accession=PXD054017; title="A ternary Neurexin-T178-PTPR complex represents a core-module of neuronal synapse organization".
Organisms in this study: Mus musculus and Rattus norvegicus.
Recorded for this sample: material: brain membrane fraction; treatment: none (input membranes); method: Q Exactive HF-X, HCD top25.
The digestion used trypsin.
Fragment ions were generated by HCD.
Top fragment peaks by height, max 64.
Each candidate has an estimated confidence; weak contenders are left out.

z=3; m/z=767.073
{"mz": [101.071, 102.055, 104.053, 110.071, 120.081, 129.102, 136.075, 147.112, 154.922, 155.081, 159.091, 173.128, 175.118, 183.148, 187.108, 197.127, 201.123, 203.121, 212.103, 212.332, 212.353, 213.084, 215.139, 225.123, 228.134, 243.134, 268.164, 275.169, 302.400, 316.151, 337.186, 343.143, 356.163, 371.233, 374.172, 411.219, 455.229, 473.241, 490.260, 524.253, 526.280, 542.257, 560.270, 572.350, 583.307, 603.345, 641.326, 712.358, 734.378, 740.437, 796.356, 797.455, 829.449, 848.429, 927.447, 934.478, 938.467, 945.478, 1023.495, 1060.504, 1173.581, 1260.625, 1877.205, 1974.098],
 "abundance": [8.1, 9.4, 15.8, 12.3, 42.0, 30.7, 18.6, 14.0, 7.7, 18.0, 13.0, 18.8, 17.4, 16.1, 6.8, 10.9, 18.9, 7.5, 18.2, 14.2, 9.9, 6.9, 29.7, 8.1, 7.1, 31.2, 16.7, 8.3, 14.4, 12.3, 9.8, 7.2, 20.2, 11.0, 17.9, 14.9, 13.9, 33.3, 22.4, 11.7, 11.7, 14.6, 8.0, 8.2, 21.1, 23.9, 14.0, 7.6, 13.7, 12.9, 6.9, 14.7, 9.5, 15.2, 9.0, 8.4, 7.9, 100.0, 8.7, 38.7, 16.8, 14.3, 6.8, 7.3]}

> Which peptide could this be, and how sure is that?
ELMVSVLGPLSIDPNMLNTQK (prob. 0.99)

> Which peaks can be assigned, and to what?
| m/z | ion |
|---|---|
| 945.478 | y8 |
| 1060.504 | y9 |
| 473.241 | b4 |
| 243.134 | b2 |
| 129.102 | y1-H2O |
| 215.139 | a2 |
| 603.345 | y5 |
| 490.260 | y4 |
| 356.163 | b3-H2O |
| 201.123 | int(LS) |
| 173.128 | int(LS-CO) |
| 212.103 | int(PN) |
| 155.081 | int(GP) |
| 374.172 | b3 |
| 1173.581 | y10 |
| 268.164 | int(LGP) |
| 104.053 | imm M |
| 848.429 | y7 |
| 542.257 | b5-H2O |
| 1260.625 | y11 |
| 147.112 | y1 |
| 641.326 | b6-H2O |
| 455.229 | b4-H2O |
| 734.378 | y6 |
| 316.151 | int(SID) |
| 526.280 | int(PLSID) |
| 829.449 | b8 |
| 102.055 | a1 |
| 927.447 | y8-H2O |
| 275.169 | y2 |
| 101.071 | imm Q |
| 225.123 | b2-H2O |
| 560.270 | b5 |
| 343.143 | int(PNM) |
| 228.134 | int(LN) |
| 213.084 | int(DP) |
| 187.108 | int(VS) |

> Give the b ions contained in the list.
b2, b3, b4, b5 and b8.